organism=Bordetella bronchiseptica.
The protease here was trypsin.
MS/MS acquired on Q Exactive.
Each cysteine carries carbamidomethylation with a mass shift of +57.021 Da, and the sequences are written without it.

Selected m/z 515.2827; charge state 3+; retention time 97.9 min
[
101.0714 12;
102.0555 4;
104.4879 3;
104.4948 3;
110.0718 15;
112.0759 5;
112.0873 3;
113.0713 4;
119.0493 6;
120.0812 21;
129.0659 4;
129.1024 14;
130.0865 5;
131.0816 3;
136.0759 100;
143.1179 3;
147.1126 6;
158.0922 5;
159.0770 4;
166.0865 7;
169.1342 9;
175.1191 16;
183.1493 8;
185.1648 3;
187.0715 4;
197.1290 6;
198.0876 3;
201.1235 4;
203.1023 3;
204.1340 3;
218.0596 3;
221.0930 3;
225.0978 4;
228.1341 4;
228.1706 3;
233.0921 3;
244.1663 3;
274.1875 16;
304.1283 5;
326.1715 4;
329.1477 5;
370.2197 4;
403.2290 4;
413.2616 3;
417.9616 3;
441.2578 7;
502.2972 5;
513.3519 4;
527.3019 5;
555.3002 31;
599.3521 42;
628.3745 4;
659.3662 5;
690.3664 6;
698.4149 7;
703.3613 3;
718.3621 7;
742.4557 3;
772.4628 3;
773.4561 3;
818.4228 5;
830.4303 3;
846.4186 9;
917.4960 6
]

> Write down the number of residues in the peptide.
14 residues in total.

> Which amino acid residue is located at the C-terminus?
That is arginine (R).

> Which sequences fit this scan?
RVGGANYQVPVEVR
Match confidence: firm, 99%

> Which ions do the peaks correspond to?
136.08 imm Y
599.35 y5
555.30 b6
274.19 y2
175.12 y1
101.07 imm Q
169.13 VP-CO internal
846.42 b8
698.41 y6
718.36 b7
441.26 b5
690.37 a7
197.13 VP internal
158.09 y1-NH3
527.30 a6
818.42 a8
502.30 y4
326.17 PVE internal
403.23 y3
370.22 b4
102.06 imm E
129.07 GA internal
228.13 QV internal
413.26 a5
112.09 imm R-NH3

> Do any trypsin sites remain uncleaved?
The peptide has 1, after R1.

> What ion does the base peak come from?
Ion: imm Y. m/z: 136.0759. Corresponds to the immonium ion of tyrosine.

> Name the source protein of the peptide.
Small ribosomal subunit protein uS7 (rpsG, Q7WRC8), residues 79 to 92.

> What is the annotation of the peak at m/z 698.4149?
Identity of m/z 698.4149: y6 - the last 6 residues (VPVEVR), charge 1+.